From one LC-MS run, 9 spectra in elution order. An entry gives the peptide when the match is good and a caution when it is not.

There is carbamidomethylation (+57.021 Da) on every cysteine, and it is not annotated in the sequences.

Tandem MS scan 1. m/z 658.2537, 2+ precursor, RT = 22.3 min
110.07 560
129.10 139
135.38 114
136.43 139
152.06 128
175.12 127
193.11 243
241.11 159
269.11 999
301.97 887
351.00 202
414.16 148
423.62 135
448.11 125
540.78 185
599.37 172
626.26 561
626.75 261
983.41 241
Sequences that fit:
1. HMYHDM[+15.9949]YM[+15.9949]R (fairly high, 90%)
Calculated mass: 1314.4944 Da | Observed mass: 1314.493 Da
Peak identities: 110.07 (Imm-H) | 175.12 (y1) | 241.11 (a2) | 269.11 (b2) | 414.16 (b3-H2O) | 626.26 (parent-CH4SO²⁺) | 983.41 (y7-CH4SO)

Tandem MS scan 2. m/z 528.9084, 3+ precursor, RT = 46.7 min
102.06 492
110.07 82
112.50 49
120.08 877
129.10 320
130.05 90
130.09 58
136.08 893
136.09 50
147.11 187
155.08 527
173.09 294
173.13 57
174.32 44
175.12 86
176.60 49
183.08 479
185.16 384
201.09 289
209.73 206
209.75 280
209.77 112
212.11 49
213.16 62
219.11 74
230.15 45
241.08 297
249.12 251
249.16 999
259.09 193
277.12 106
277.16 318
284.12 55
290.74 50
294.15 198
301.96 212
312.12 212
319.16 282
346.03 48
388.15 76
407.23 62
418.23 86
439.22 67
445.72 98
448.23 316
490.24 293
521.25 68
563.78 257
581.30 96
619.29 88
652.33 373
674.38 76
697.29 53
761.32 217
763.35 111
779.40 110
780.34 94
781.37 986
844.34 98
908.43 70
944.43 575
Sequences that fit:
1. EAEEFAEEDKIM[+15.9949]K (high, 99%)
Calculated mass: 1583.7025 Da | Observed mass: 1583.703 Da
Peak identities: 102.06 (a1) | 120.08 (Imm-F) | 129.10 (y1-H2O) | 130.09 (y1-NH3) | 147.11 (y1) | 173.09 (a2) | 183.08 (b2-H2O) | 201.09 (b2) | 230.15 (y2-CH4SO) | 277.12 (y2-NH3) | 294.15 (y2) | 312.12 (b3-H2O) | 407.23 (y3) | 445.72 (y7-H2O²⁺) | 490.24 (y8²⁺) | 563.78 (y9²⁺) | 619.29 (y10-H2O²⁺) | 779.40 (y6)
Likely also present: IYEAYVGDK (2+, m/z 529.26): 277.16 (b2) | 319.16 (y3) | 418.23 (y4) | 581.30 (y5) | 652.33 (y6) | 781.37 (y7) | 944.43 (y8)

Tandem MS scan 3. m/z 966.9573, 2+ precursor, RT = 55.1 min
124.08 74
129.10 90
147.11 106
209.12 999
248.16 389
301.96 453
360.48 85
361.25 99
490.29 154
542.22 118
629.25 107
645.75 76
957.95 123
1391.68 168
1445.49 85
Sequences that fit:
1. SSETHSEQESVEIEITK (fairly high, 90%)
Calculated mass: 1931.8960 Da | Observed mass: 1931.900 Da
Peak identities: 129.10 (y1-H2O) | 147.11 (y1) | 248.16 (y2) | 361.25 (y3) | 490.29 (y4) | 542.22 (b5) | 629.25 (b6) | 957.95 (parent-H2O²⁺) | 1391.68 (y12)

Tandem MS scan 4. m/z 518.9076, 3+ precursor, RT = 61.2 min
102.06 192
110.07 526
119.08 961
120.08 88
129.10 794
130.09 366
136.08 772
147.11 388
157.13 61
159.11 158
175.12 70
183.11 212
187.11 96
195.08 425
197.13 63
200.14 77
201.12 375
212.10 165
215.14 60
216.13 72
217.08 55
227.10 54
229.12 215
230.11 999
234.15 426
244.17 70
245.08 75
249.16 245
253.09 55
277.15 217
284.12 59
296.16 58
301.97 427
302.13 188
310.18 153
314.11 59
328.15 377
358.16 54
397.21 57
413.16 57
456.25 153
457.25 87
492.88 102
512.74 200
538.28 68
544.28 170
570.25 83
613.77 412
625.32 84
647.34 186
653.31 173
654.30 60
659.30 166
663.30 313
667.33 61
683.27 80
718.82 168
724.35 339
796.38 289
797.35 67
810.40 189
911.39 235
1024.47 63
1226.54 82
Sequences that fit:
1. TQVSDLDHDFYSK (high, 99%)
Calculated mass: 1553.6998 Da | Species: Arabidopsis thaliana | Observed mass: 1553.701 Da
Peak identities: 110.07 (Imm-H) | 120.08 (Imm-F) | 129.10 (y1-H2O) | 130.09 (y1-NH3) | 136.08 (Imm-Y) | 147.11 (y1) | 159.11 (int(VS-CO)) | 187.11 (int(VS)) | 201.12 (int(DL-CO)) | 212.10 (b2-H2O) | 216.13 (y2-H2O) | 229.12 (int(DL)) | 230.11 (b2) | 234.15 (y2) | 253.09 (int(DH)) | 284.12 (int(VSD-H2O)) | 302.13 (int(VSD)) | 397.21 (y3) | 512.74 (y8²⁺) | 544.28 (y4) | 570.25 (y9²⁺) | 613.77 (y10²⁺) | 654.30 (y11-H2O²⁺) | 659.30 (y5) | 663.30 (y11²⁺) | 718.82 (y12-NH3²⁺) | 911.39 (y7) | 1024.47 (y8) | 1226.54 (y10)

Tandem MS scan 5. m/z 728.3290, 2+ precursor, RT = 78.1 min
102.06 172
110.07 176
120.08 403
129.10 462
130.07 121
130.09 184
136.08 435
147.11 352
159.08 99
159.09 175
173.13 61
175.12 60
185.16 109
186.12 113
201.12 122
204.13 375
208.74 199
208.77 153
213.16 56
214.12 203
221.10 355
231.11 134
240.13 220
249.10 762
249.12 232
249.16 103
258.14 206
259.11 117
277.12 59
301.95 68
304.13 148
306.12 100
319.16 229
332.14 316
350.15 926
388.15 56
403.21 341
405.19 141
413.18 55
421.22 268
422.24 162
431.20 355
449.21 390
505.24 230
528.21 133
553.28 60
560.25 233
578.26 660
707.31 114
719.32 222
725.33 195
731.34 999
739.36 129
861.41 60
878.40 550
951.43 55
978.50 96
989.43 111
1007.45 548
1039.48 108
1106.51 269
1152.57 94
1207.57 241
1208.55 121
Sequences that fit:
1. [-17.0265]-QHTVEFPEWDGK (high, 99%)
Calculated mass: 1454.6466 Da | Observed mass: 1454.643 Da
Peak identities: 102.06 (Imm-E) | 110.07 (Imm-H) | 120.08 (Imm-F) | 129.10 (y1-H2O) | 130.09 (y1-NH3) | 147.11 (y1) | 159.09 (Imm-W) | 173.13 (int(TV-CO)) | 186.12 (y2-H2O) | 201.12 (int(TV)) | 204.13 (y2) | 221.10 (a2) | 249.10 (b2) | 249.12 (int(EF-CO)) | 259.11 (int(EF-H2O)) | 277.12 (int(EF)) | 319.16 (y3) | 332.14 (b3-H2O) | 350.15 (b3) | 413.18 (int(PEW)) | 421.22 (a4) | 431.20 (b4-H2O) | 449.21 (b4) | 505.24 (y4) | 528.21 (int(PEWD)) | 560.25 (b5-H2O) | 578.26 (b5) | 707.31 (b6-H2O) | 719.32 (parent-H2O²⁺) | 725.33 (b6) | 731.34 (y6) | 878.40 (y7) | 951.43 (b8) | 1007.45 (y8) | 1106.51 (y9) | 1207.57 (y10)

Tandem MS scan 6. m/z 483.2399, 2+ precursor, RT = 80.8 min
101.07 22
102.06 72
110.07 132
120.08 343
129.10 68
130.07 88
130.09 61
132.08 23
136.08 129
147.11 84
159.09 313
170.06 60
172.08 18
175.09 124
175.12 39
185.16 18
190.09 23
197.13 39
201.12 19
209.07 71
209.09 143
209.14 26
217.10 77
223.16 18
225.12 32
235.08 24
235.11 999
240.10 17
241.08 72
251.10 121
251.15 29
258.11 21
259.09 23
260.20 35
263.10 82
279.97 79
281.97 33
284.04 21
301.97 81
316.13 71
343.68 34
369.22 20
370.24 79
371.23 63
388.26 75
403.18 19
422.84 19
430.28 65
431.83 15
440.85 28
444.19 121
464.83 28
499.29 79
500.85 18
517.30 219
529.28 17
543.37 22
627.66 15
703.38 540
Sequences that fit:
1. DFWEQIK (high, 99%)
Calculated mass: 964.4654 Da | Observed mass: 964.465 Da
Peak identities: 101.07 (Imm-Q) | 102.06 (Imm-E) | 120.08 (Imm-F) | 129.10 (y1-H2O) | 130.09 (y1-NH3) | 147.11 (y1) | 159.09 (Imm-W) | 235.11 (a2) | 240.10 (int(EQ-H2O)) | 258.11 (int(EQ)) | 260.20 (y2) | 263.10 (b2) | 316.13 (int(WE)) | 343.68 (y5-NH3²⁺) | 370.24 (y3-H2O) | 371.23 (y3-NH3) | 388.26 (y3) | 444.19 (int(WEQ)) | 499.29 (y4-H2O) | 517.30 (y4) | 703.38 (y5)

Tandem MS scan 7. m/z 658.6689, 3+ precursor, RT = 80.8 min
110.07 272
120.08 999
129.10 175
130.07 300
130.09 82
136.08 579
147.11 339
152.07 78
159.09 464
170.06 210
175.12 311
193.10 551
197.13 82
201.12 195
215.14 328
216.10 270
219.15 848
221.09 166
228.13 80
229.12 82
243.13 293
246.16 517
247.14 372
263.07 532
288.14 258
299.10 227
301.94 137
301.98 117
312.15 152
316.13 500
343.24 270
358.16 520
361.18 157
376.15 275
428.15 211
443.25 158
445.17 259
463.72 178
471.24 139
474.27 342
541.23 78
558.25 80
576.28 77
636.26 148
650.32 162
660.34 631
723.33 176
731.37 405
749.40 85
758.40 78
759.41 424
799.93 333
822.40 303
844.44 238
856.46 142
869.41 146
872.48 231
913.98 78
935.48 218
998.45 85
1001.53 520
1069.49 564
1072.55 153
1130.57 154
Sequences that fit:
1. M[+15.9949]DLTAIHQILVM[+15.9949]THYR (high, 99%)
Calculated mass: 1972.9863 Da | Observed mass: 1972.985 Da
Peak identities: 110.07 (Imm-H) | 136.08 (Imm-Y) | 175.12 (y1) | 263.07 (b2) | 312.15 (b3-CH4SO) | 376.15 (b3) | 463.72 (b8²⁺) | 576.28 (y4) | 723.33 (y5) | 749.40 (y12²⁺) | 799.93 (y13²⁺) | 822.40 (y6) | 856.46 (y14²⁺) | 913.98 (y15²⁺) | 935.48 (y7)
Likely also present: WEELVGEMPVK (2+, m/z 658.83): 147.11 (y1) | 316.13 (b2) | 343.24 (y3) | 445.17 (b3) | 474.27 (y4) | 558.25 (b4) | 660.34 (y6) | 759.41 (y7) | 1001.53 (y9) | 1130.57 (y10)

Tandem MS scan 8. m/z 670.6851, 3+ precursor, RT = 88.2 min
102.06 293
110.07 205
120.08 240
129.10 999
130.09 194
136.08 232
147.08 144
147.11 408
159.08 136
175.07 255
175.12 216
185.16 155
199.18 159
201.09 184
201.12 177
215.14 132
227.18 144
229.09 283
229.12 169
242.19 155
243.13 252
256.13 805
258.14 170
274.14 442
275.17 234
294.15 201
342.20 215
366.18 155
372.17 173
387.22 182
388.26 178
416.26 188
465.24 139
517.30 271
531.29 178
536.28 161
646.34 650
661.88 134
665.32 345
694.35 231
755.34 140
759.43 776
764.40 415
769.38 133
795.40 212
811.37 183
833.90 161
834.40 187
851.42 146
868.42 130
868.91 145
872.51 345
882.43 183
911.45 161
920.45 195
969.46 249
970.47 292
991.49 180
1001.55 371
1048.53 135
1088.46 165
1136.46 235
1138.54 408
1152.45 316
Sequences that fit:
1. EVHVAEVSSAELLEEIQK (high, 99%)
Calculated mass: 2009.0317 Da | Observed mass: 2009.033 Da
Peak identities: 102.06 (a1) | 110.07 (Imm-H) | 129.10 (y1-H2O) | 130.09 (y1-NH3) | 147.08 (int(SS-CO)) | 147.11 (y1) | 159.08 (int(SA)) | 175.07 (int(SS)) | 199.18 (int(LL-CO)) | 201.09 (int(AE)) | 201.12 (a2) | 215.14 (int(EL-CO)) | 227.18 (int(LL)) | 229.12 (b2) | 243.13 (int(EL)) | 256.13 (int(VSS-H2O)) | 258.14 (y2-NH3) | 274.14 (int(VSS)) | 275.17 (y2) | 366.18 (b3) | 372.17 (int(LEE)) | 388.26 (y3) | 465.24 (b4) | 517.30 (y4) | 536.28 (b5) | 646.34 (y5) | 665.32 (b6) | 759.43 (y6) | 764.40 (b7) | 851.42 (b8) | 872.51 (y7) | 920.45 (b9-H2O) | 991.49 (b10-H2O) | 1001.55 (y8) | 1138.54 (b11)
Likely also present: QHEGDLEASASSTYDLQR (3+, m/z 669.64): 175.12 (y1) | 416.26 (y3) | 531.29 (y4) | 694.35 (y5) | 795.40 (y6) | 882.43 (y7) | 969.46 (y8)

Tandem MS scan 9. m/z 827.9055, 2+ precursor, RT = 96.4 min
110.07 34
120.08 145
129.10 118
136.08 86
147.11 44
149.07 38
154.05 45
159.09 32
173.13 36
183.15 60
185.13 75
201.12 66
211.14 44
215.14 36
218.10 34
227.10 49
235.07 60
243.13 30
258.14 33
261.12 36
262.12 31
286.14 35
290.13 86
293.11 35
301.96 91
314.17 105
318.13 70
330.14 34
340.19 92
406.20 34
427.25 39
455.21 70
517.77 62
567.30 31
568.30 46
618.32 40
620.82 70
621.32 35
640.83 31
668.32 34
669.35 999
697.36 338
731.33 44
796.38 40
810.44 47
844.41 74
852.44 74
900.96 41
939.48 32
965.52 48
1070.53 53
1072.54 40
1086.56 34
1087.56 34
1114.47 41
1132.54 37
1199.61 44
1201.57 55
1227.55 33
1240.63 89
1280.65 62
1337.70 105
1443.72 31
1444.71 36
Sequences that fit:
1. WMPPATGELRPDVW (low, 60%)
2. none of these (low, 40%)
Observed mass: 1653.796 Da
Peak identities: 159.09 (Imm-W) | 290.13 (a2) | 318.13 (b2) | 620.82 (y11²⁺) | 669.35 (y12²⁺) | 1072.54 (y9) | 1240.63 (y11) | 1337.70 (y12)

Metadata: This one is from Arabidopsis thaliana. Experimental condition: strain: Columbia-0; genotype: wild type. Peptides were produced with trypsin as the protease. Precursors were fragmented using HCD; instrument: Q Exactive HF.